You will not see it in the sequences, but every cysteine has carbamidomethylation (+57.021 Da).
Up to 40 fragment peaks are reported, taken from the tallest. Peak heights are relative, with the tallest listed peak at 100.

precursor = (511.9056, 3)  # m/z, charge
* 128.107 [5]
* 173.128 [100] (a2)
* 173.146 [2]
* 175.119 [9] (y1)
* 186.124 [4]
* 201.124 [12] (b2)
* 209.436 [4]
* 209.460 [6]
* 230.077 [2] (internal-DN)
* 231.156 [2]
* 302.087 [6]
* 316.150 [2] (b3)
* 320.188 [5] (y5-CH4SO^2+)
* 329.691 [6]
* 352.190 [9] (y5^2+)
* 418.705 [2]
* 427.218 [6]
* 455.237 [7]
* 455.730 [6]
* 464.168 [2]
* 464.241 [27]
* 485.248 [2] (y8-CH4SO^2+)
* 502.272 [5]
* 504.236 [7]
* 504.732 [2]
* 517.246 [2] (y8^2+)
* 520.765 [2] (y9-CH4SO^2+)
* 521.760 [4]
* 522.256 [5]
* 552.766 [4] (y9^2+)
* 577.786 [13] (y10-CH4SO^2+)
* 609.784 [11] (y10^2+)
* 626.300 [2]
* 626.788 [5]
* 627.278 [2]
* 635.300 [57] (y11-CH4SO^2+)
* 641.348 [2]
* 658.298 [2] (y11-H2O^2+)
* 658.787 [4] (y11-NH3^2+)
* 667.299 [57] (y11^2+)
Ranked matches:
- SIDNANTDRPQM[+15.9949]R: confident
Precursor mass error: -3.4 ppm; Bond coverage: 6 of 12; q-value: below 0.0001; From protein: Alpha-glycerophosphate oxidase (BSQ49_00485, A0A3Q8CJF4); Taxon: Liquorilactobacillus hordei; Measured neutral mass: 1532.695 Da; Residues whose order the peaks leave open: S1-I2, N6-D8, R9-M12

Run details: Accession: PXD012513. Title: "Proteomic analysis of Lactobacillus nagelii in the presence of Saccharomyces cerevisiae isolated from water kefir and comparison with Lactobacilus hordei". Recorded for this sample: organism: Liquorilactobacillus hordei; strain: TMW 1.1822; material: whole culture cells; treatment: none (single culture); time: 10 hour; medium: water kefir medium. Protease used: trypsin. Fragmentation by HCD; spectra measured on Q Exactive HF.